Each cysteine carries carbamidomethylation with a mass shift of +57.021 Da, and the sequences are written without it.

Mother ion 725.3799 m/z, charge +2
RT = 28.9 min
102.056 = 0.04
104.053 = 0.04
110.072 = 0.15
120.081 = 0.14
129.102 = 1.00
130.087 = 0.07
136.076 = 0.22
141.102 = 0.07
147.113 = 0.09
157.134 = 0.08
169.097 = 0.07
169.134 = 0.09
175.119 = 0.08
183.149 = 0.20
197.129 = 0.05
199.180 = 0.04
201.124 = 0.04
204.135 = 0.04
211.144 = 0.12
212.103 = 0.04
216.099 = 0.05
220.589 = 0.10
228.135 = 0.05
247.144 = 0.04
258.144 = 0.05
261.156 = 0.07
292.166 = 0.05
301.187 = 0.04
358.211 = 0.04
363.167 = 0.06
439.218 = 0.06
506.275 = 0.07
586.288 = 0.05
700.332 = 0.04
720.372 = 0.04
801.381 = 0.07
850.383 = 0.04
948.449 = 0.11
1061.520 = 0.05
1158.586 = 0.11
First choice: YKPLFTNFYEK
Probability correct: 0.90
PTMs: none
Molecular formula: C72H100N14O18
Cleavages seen: 7 of 10
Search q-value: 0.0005
From protein: isoleucine--tRNA ligase (PF3D7_1332900, Q8IDZ9)
Protein's organism: Plasmodium falciparum
Precursor neutral mass: 1448.745 Da
Assignments: imm. E at 102.056; imm. F at 120.081; y1-H2O at 129.102; y1-NH3 at 130.087; imm. Y at 136.076; y1 at 147.113; y2-H2O at 258.144; b2 at 292.166; internal-PLF at 358.211; internal-FTN at 363.167; y3 at 439.218; b8(2+) at 506.275; y4 at 586.288; y5 at 700.332; internal-PLFTNF at 720.372; y6 at 801.381; y7 at 948.449; y9 at 1158.586

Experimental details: Sample origin: Plasmodium falciparum 3D7. Proteins were digested with trypsin. Instrument: Q Exactive HF (fragmentation by HCD).